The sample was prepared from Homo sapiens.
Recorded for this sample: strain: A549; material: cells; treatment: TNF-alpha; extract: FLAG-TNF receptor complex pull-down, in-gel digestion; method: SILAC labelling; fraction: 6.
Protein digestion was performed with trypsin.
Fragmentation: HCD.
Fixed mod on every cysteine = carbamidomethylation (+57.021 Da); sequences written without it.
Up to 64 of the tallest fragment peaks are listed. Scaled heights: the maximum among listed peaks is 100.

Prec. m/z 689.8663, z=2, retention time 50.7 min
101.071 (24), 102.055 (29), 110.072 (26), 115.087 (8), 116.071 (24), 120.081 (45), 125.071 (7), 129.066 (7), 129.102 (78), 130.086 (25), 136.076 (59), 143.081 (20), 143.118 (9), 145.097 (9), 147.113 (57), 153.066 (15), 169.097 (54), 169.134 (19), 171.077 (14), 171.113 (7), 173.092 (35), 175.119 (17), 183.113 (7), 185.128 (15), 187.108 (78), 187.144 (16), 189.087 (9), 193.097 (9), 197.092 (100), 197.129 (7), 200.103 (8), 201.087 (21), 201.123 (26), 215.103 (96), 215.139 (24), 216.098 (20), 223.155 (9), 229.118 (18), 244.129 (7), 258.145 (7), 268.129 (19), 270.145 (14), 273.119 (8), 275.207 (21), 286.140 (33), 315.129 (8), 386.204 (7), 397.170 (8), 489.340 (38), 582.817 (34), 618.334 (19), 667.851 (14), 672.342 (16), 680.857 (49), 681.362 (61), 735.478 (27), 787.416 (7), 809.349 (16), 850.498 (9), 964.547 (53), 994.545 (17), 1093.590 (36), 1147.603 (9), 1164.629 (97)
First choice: (ac)-TAAENDFVTLKK
Probability correct: 0.99
Modified residues: acetylation on the N-terminus | Formula: C61H99N15O21 | Matched intensity: 73% | Backbone bonds with an ion: 9 of 11 | Protein: Keratin, type II cytoskeletal 2 epidermal (KRT2, P35908) | Precursor neutral mass: 1377.718 Da
Ion assignments: Imm-E = 102.06 | AA-CO internal = 115.09 | a1 = 116.07 | Imm-F = 120.08 | y1-H2O = 129.10 | y1-NH3 = 130.09 | AA internal = 143.08 | y1 = 147.11 | AE-CO internal = 173.09 | VT-H2O internal = 183.11 | a2 = 187.11 | TL-CO internal = 187.14 | b2-H2O = 197.09 | TL-H2O internal = 197.13 | AE internal = 201.09 | VT internal = 201.12 | b2 = 215.10 | TL internal = 215.14 | a3 = 258.15 | b3-H2O = 268.13 | y2 = 275.21 | b3 = 286.14 | AEN internal = 315.13 | b4-H2O = 397.17 | y4 = 489.34 | y10(2+) = 582.82 | y11(2+) = 618.33 | precursor-H2O(2+) = 680.86 | precursor-H2O(2+) 13C = 681.36 | y6 = 735.48 | y7 = 850.50 | y8 = 964.55 | y9 = 1093.59 | y10-NH3 = 1147.60 | y10 = 1164.63